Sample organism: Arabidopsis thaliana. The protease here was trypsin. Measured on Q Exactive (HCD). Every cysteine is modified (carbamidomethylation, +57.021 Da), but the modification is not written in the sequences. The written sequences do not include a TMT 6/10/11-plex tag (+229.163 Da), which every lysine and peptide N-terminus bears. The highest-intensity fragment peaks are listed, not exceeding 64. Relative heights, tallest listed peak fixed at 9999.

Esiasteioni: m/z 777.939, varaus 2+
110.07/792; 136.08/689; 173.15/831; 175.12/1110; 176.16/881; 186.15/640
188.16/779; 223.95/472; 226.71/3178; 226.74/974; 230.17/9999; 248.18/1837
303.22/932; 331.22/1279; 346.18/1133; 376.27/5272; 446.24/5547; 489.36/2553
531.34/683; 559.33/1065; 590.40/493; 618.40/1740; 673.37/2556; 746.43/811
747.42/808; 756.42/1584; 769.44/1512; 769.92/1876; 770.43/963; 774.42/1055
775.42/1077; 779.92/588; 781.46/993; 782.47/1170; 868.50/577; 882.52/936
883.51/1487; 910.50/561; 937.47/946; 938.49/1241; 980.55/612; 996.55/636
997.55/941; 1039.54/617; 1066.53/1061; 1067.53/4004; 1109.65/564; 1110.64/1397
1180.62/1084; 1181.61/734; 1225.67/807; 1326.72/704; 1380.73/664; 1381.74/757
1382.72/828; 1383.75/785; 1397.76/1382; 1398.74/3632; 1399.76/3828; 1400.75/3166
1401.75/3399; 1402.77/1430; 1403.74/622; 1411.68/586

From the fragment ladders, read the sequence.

Precursor: m/z 777.939; charge: 2+; neutral mass: 1553.863 Da.

y fragments, read from the C-terminus, starting with one water and one proton (19.018):
y1 376.27: +357.25 = K(+229.16)
y2 489.36: +113.09 = L/I
y3 618.40: +129.04 = E
y4 781.46: +163.06 = Y
y5 882.52: +101.06 = T
y6 996.55: +114.03 = N
y7 1109.65: +113.10 = L/I
Step from the last y ion to MH+: 445.22 = a mass that would fit D + T, or E + S, after taking off the terminal +229.16

b ions read from the N-terminal end; the starting point is a proton (1.007):
b1 331.22: +330.21 = T with the terminal +229.16
b2 446.24: +115.02 = perhaps D
b3 559.33: +113.09 = L/I
b4 673.37: +114.04 = N
b5 774.42: +101.05 = T
b6 937.47: +163.05 = Y
b7 1066.53: +129.06 = E
Last b ion to whole peptide (MH+, less water): 470.33 = a mass that would fit K(+229.16) + L/I

What the steps support is T(115.02 Da)LNTYELK; they leave the rest open. L = Leu or Ile.

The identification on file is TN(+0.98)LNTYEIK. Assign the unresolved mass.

Gap 115.02 -> N(+0.98) (115.027)
Peptide mass: 1553.871 Da (calculated).

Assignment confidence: confident
Explained peaks:
* 376.27 = y1
* 489.36 = y2
* 618.40 = y3
* 781.46 = y4
* 882.52 = y5
* 996.55 = y6
* 1109.65 = y7
* 331.22 = b1
* 446.24 = b2
* 559.33 = b3
* 673.37 = b4
* 774.42 = b5
* 937.47 = b6
* 1066.53 = b7
* 303.22 = a1
* 531.34 = a3
* 746.43 = a5
* 769.44 = parent-NH3^2
* 136.08 = Y immonium
* 230.17 = intact tag